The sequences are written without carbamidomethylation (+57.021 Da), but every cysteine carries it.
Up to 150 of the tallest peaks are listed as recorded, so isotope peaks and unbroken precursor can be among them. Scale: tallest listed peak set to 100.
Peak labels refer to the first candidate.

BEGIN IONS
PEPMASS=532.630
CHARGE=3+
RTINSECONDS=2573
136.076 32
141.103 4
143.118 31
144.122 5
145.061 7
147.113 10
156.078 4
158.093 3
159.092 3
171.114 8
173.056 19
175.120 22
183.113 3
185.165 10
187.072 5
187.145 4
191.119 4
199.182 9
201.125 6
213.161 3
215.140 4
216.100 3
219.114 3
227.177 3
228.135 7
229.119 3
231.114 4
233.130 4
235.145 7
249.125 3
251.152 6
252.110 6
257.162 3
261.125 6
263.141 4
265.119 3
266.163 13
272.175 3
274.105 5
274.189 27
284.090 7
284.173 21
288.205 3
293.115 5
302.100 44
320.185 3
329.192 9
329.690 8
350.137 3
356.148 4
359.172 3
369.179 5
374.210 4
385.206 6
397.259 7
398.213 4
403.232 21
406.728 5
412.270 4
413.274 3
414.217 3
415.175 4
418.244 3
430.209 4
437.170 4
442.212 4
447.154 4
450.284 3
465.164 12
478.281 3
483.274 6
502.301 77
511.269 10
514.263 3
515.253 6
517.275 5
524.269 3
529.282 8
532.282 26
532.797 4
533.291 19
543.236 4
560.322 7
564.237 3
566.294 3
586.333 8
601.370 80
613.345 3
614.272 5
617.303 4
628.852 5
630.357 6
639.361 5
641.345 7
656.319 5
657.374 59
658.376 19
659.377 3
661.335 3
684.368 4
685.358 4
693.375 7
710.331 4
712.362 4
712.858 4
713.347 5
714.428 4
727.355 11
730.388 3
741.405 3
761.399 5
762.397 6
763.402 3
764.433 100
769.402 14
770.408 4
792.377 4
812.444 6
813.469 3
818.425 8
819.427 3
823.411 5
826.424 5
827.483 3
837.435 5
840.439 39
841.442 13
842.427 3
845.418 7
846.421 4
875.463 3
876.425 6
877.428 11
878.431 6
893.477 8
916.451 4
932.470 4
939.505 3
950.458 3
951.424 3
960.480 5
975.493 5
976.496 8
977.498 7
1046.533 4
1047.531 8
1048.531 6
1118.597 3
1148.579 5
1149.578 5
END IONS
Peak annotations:
ion	m/z
y5	657.374
b7	840.439
immonium Y	136.076
y2	284.173
y5 isotope	658.376
b6	769.402
y2-18	266.163
b7 isotope	841.442
y1	147.113
internal PYLH	511.269
y5^2	329.192
a2	199.182
y5^2 isotope	329.690
y4	560.322
y3	397.259
b5	641.345
b6^2	385.206
a7	812.444
b7-17	823.411
b6 isotope	770.408
internal NHY	415.175
internal NHYQ	543.236
y11^2	685.358
internal PYL	374.210
b8	939.505
y9	1118.597
a5	613.345
b4	478.281
y7	827.483
a6	741.405
a4	450.284
b2	227.177
y5 2nd isotope	659.377
internal YLH	414.217
Ranked matches:
1. LLNHYQAVPYLHK, 99%
Chemical formula: C76H114N20O18
Calculated mass: 1594.8620 Da
Bonds covered: 10 of 12
From protein: Exostosin-like 2 (EXTL2, A0A6J2CHI7)
Taxon: Zalophus californianus
Observed mass: 1594.868 Da
Order taken from the database: N3-H4
Another precursor seems to contribute: DGEYVVEVR/2 at m/z 533.27, with b2 173.056, y1 175.120, y2 274.189, b3 302.100, y3 403.232, b4 465.164, y4 502.301, b5 564.237, y5 601.370, y6 764.433, y7 893.477

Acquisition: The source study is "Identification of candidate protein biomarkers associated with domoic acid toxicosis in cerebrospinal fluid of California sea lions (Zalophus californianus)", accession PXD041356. The sample derives from Zalophus californianus. The sample: material: cerebrospinal fluid; setting: stranded animals in rehabilitation, collected post-mortem. The proteins had been digested by trypsin. Instrument used: Orbitrap Fusion Lumos.